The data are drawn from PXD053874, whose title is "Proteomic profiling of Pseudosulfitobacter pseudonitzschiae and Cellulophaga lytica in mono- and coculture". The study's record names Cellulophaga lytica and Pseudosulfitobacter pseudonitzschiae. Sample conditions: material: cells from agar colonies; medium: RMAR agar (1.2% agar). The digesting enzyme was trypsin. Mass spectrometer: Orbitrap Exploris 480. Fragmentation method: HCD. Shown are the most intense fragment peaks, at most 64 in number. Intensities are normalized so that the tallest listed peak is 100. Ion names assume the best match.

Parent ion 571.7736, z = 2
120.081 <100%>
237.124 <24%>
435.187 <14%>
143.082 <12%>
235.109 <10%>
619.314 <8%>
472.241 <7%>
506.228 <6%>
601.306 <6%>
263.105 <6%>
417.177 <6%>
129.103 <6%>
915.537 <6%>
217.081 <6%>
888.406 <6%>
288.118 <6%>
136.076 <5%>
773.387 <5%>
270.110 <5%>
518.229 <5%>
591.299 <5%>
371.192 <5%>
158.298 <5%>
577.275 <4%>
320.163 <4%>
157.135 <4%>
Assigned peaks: 237.124 y2; 143.082 b2; 371.192 b4; 472.241 b5; 619.314 b6; 435.187 y4-H2O; 506.228 y5-H2O; 773.387 b8-H2O; 888.406 b9-H2O; 217.081 internal DT; 235.109 internal DF-CO; 263.105 internal DF; 270.110 internal ATD-H2O; 288.118 internal ATD; 320.163 internal TFA; 120.081 imm F
Peptide call: AALDTFATDFA
Conf.: 99%
Runners-up: none found
Modifications: none
Calculated mass: 1141.5292 Da
Mass error: +3.1 ppm
Matched intensity: 81%
Cleavages seen: 5 of 10
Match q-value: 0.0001
Protein: ATP synthase subunit alpha (atpA, A0A221K2J3)
Protein's organism: Pseudosulfitobacter pseudonitzschiae